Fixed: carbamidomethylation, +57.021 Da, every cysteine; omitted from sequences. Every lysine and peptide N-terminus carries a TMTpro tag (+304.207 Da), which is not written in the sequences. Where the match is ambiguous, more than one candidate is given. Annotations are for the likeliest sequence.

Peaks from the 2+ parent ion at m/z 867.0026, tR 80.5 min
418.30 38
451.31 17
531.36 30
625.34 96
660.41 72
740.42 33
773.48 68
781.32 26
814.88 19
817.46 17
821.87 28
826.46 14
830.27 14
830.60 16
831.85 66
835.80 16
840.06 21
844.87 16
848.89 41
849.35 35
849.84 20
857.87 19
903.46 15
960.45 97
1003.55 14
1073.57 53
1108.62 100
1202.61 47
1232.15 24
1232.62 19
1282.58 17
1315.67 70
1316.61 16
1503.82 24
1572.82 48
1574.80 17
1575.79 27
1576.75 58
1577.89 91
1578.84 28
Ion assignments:
451.31  y1 +K
625.34  y3 +SS
740.42  y4 +D
903.46  y5 +Y
960.45  y6 +G
1073.57  y7 +I
1202.61  y8 +E
1315.67  y9 +L
418.30  b1 +I
531.36  b2 +L
660.41  b3 +E
773.48  b4 +I
830.60  b5 +G
1108.62  b7 +YD
1282.58  b9 +SS
857.87  p-H2O^2+
1316.61  y9 13C
Possible identities:
#1 ILEIGYDSSK 99%
Modified residues: only the fixed ones
Elemental formula: C66[13C]14H131N13[15N]4O24
Monoisotopic mass: 1731.9904 Da
Mass error: +0.1 ppm
Intensity explained: 54%
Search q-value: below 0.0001
Species: Streptomyces formicae
Stretches of unproven order: none

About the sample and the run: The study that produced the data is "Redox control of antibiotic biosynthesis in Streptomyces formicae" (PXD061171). Taxonomy: Streptomyces formicae. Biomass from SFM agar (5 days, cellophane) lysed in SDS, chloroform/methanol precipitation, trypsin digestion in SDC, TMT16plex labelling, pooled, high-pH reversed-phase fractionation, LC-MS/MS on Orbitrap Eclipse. Conditions of this sample: material: whole-cell biomass; medium: SFM agar; time: 5 days growth. Digestion of the proteins employed trypsin. MS2 spectra: CID, acquired on Orbitrap Eclipse. The fragment scans are low resolution (about ±0.5 m/z).